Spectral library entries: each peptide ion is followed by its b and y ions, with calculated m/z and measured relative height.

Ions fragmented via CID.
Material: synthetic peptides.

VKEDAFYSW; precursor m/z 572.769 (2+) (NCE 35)
[205.097,55] y1
[228.171,9] b2
[272.142,5] b5++
[292.129,82] y2
[357.213,9] b3
[427.208,4] b7++
[455.193,68] y3
[470.724,30] b8++
[472.240,15] b4
[523.235,3] y8++
[543.277,44] b5
[602.261,28] y4
[673.298,8] y5
[690.346,99] b6
[788.325,6] y6
[853.409,100] b7
[917.368,20] y7
[940.441,96] b8
[1045.463,4] y8

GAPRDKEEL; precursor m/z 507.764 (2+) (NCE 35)
[249.127,2] b5++
[261.145,3] y2
[313.174,4] b6++
[377.696,29] b7++
[382.220,4] b4
[390.187,2] y3
[442.217,62] b8++
[443.735,100] y7++
[479.254,5] y8++
[497.247,11] b5
[518.282,5] y4
[625.342,26] b6
[633.309,3] y5
[754.384,24] b7
[789.410,2] y6
[883.427,2] b8
[886.463,11] y7

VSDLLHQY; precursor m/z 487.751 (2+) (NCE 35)
[182.081,6] y1
[187.108,25] b2
[302.135,21] b3
[310.140,7] y2
[394.701,3] y6++
[397.214,8] b7++
[415.219,21] b4
[438.217,4] y7++
[447.199,55] y3
[528.303,22] b5
[560.283,61] y4
[665.362,11] b6
[673.367,25] y5
[788.394,100] y6
[793.420,13] b7
[875.426,38] y7

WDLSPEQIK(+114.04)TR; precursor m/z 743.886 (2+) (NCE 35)
[276.167,4] y2
[302.114,13] b2
[415.198,8] b3
[493.275,31] y7++
[502.230,13] b4
[518.305,19] y3
[536.791,11] y8++
[593.333,20] y9++
[631.389,10] y4
[650.846,3] y10++
[728.325,3] b6
[759.447,8] y5
[856.384,2] b7
[888.490,4] y6
[969.468,5] b8
[985.543,100] y7
[1072.575,29] y8
[1185.659,5] y9
[1211.605,3] b9
[1312.653,2] b10

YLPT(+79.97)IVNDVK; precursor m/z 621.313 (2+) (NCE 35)
[246.181,7] y2
[277.155,10] b2
[344.205,1] y6++
[361.208,2] y3
[434.712,12] y7++
[475.251,6] y4
[483.239,100] y8++
[539.781,3] y9++
[555.221,3] b4
[574.320,10] y5
[668.305,3] b5
[687.404,2] y6
[767.374,2] b6
[868.418,4] y7
[965.470,30] y8
[996.444,4] b8
[1095.512,2] b9

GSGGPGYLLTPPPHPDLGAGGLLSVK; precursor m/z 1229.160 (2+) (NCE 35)
[673.424,2] y7
[689.325,1] b8
[772.381,4] b16++
[777.936,2] y16++
[801.483,2] y9
[802.409,2] b9
[828.923,1] b17++
[857.433,2] b18++
[885.001,22] y18++
[903.457,7] b10
[914.567,13] y10
[941.543,2] y19++
[1000.510,1] b11
[1097.563,3] b12
[1100.112,2] y22++
[1106.573,1] b24++
[1126.647,19] y12
[1128.623,3] y23++
[1156.108,3] b25++
[1157.134,7] y24++
[1263.706,2] y13
[1331.674,8] b14
[1360.758,9] y14
[1457.811,11] y15
[1543.754,6] b16
[1554.864,100] y16
[1655.911,13] y17
[1656.838,12] b17
[1768.996,4] y18
[1882.080,2] y19

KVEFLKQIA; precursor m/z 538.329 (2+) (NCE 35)
[203.139,10] y2
[228.171,7] b2
[331.198,6] y3
[357.213,12] b3
[373.234,2] b6++
[437.263,16] b7++
[459.293,23] y4
[474.282,4] y8++
[493.805,100] b8++
[504.282,14] b4
[572.377,12] y5
[617.366,61] b5
[719.445,18] y6
[745.461,45] b6
[848.488,33] y7
[873.519,21] b7
[947.556,29] y8

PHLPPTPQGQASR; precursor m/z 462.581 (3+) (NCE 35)
[235.119,9] b2
[262.151,2] y2
[271.658,2] b5++
[322.182,8] b6++
[333.188,4] y3
[348.203,8] b3
[372.193,100] y7++
[434.737,21] b8++
[445.256,6] b4
[518.268,21] y5
[519.770,4] y10++
[527.277,2] b10++
[643.356,28] b6
[646.327,6] y6
[743.379,9] y7

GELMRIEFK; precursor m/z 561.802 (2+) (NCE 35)
[187.071,2] b2
[294.181,45] y2
[300.155,3] b3
[412.228,2] y6++
[423.224,2] y3
[468.770,31] y7++
[533.292,2] y8++
[536.308,3] y4
[587.297,5] b5
[692.409,5] y5
[700.381,6] b6
[823.449,8] y6
[829.424,100] b7
[936.534,6] y7
[976.492,25] b8

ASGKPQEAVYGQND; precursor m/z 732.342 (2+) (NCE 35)
[248.088,8] y2
[344.193,5] b4
[376.146,3] y3
[433.168,15] y4
[516.261,2] b10++
[569.304,6] b6
[596.231,66] y5
[608.801,9] b12++
[624.796,3] y11++
[653.307,17] y12++
[665.823,31] b13++
[695.299,14] y6
[696.823,13] y13++
[698.347,15] b7
[766.337,10] y7
[769.384,17] b8
[868.452,100] b9
[895.379,5] y8
[1031.516,62] b10
[1088.537,8] b11
[1120.491,26] y10
[1216.596,18] b12

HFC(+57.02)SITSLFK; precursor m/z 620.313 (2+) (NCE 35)
[285.135,39] b2
[294.181,10] y2
[407.265,3] y3
[445.165,2] b3
[494.297,6] y4
[532.197,2] b4
[551.784,6] y9++
[595.345,8] y5
[645.281,3] b5
[708.429,4] y6
[746.329,3] b6
[795.461,22] y7
[833.361,6] b7
[946.445,17] b8
[955.492,100] y8
[1093.514,17] b9
[1102.560,50] y9

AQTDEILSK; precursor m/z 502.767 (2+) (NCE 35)
[200.103,23] b2
[234.145,5] y2
[301.151,5] b3
[347.229,5] y3
[416.178,2] b4
[460.313,2] y4
[467.248,5] y8++
[545.220,1] b5
[589.356,4] y5
[658.304,2] b6
[704.383,15] y6
[771.388,5] b7
[805.430,100] y7
[858.420,2] b8

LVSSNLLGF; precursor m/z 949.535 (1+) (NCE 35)
[387.224,1] b4
[449.276,2] y4
[501.267,14] b5
[563.319,5] y5
[614.351,39] b6
[650.351,11] y6
[727.435,100] b7
[737.383,15] y7
[784.456,36] b8
[836.451,27] y8